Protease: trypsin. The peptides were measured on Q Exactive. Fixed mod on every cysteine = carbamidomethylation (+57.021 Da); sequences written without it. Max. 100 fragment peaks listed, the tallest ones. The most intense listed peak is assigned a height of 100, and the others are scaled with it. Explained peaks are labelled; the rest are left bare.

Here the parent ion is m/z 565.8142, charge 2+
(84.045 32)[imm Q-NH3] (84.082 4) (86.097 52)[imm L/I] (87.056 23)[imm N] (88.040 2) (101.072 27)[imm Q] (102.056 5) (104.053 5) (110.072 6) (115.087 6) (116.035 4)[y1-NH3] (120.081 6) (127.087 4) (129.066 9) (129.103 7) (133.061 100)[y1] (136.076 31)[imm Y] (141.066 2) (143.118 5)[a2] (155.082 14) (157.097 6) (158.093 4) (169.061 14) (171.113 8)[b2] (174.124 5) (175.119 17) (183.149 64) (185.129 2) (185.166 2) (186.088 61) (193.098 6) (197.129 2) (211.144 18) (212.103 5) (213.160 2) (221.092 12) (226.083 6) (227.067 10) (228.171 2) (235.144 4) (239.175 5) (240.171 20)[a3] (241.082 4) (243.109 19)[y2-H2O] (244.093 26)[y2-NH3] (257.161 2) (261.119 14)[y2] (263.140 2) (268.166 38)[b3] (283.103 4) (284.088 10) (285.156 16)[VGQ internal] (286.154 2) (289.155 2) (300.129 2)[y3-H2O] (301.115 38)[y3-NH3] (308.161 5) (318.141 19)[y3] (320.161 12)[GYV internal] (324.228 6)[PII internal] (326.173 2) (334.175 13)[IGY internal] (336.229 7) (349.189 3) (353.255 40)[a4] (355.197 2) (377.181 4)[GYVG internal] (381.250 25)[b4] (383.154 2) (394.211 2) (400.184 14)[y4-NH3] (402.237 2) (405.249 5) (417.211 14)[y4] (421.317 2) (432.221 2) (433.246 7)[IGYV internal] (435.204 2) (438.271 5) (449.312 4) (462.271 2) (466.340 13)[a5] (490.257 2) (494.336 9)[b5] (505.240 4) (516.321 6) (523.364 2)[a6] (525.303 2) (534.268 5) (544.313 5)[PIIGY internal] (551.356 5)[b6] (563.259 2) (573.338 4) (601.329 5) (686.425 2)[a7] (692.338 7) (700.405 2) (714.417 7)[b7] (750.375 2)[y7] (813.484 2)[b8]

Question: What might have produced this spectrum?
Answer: LGPIIGYVGQN
Confidence in the match: 99%